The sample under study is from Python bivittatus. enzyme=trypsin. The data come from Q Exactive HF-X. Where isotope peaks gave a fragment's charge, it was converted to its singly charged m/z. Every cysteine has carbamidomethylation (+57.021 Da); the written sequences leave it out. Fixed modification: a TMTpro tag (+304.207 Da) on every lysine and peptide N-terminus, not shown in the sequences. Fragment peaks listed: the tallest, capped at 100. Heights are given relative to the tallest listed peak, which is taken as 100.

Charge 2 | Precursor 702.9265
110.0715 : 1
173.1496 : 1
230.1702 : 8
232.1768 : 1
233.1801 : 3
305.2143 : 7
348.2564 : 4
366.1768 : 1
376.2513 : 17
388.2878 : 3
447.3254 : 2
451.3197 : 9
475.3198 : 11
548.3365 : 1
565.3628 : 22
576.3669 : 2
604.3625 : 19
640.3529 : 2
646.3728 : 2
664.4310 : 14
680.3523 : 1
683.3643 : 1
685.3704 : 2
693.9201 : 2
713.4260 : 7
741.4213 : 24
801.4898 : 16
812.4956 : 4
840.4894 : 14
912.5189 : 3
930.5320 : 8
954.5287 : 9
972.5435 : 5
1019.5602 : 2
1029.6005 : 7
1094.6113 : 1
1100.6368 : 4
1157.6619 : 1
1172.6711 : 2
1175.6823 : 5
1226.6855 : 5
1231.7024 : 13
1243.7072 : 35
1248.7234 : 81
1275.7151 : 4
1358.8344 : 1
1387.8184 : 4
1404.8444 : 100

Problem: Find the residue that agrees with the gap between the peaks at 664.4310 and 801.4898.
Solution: With a residue mass of 137.0589, histidine (H) matches the gap of 137.0588.

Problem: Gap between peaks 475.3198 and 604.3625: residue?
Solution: The distance between the peaks is 129.0427, which fits the residue mass of glutamate (E), 129.0426.

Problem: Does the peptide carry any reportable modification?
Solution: Negative.

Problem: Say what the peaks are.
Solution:
1404.8444: p
741.4213: b4
565.3628: y2
604.3625: b3
376.2513: b1
801.4898: y4
840.4894: b5
664.4310: y3
475.3198: b2
954.5287: b6
451.3197: y1
930.5320: y5
305.2143: tag ion
1029.6005: y6
713.4260: a4
812.4956: a5
348.2564: a1
912.5189: y5-18
576.3669: a3
693.9201: p-18^2+
447.3254: a2
110.0715: H immonium
366.1768: int(VEH)
548.3365: y2-17

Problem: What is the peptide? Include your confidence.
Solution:
1. AVEHVNK	confident

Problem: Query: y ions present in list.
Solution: y1, y2, y3, y4, y5 and y6.

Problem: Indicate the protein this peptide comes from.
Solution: phosphopyruvate hydratase (LOC103066218, A0A9F5MZE3), residues 96 to 102.